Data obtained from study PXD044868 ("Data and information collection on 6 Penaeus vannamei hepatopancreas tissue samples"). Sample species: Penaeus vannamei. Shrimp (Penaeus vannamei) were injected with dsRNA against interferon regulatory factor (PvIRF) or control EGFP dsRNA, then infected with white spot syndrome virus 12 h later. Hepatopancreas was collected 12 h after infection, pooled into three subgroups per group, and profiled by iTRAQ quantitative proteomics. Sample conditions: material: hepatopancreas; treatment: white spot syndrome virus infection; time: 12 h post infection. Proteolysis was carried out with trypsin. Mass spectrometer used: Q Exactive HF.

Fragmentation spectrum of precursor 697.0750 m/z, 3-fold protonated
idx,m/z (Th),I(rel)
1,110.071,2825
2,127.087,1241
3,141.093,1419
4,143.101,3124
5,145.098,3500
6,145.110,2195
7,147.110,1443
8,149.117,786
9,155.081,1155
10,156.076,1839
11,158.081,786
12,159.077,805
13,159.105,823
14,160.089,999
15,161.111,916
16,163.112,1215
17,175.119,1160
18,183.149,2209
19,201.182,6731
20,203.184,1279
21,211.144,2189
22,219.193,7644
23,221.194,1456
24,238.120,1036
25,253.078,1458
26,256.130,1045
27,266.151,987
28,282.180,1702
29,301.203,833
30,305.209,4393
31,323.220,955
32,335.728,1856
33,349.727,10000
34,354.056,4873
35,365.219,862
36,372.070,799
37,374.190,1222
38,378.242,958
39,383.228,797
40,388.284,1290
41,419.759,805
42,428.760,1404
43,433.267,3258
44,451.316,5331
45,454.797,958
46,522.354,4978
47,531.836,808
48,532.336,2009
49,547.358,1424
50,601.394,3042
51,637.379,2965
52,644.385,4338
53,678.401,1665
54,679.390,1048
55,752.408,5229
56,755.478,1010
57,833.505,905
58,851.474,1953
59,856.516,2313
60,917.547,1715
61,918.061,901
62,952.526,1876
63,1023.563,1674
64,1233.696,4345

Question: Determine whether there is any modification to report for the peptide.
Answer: Yes, as follows: an iTRAQ 8-plex tag on K6 and an iTRAQ 8-plex tag on K15.

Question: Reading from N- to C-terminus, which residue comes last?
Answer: Lysine (K)

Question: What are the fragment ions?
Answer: 451.316 -> y1 +K[+304.2054] | 522.354 -> y2 +A | 637.379 -> y3 +D | 752.408 -> y4 +D | 851.474 -> y5 +V | 952.526 -> y6 +T | 1023.563 -> y7 +A | 1233.696 -> y9 +PL | 833.505 -> y10++ +K[+304.2054] | 917.547 -> y12++ +PA | 644.385 -> y13+++ +P | 159.077 -> b2 +TG | 256.130 -> b3 +P | 856.516 -> b6 +PAK[+304.2054] | 428.760 -> b6++ | 238.120 -> b3-H2O | 419.759 -> b6-H2O++ | 266.151 -> internal-PPA | 282.180 -> internal-PLA | 383.228 -> internal-PLAT | 601.394 -> internal-PAK[+304.2054] | 305.209 -> cleaved tag

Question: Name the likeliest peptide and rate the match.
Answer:
- TGPPAK[+304.2054]PLATVDDAK[+304.2054] (99%)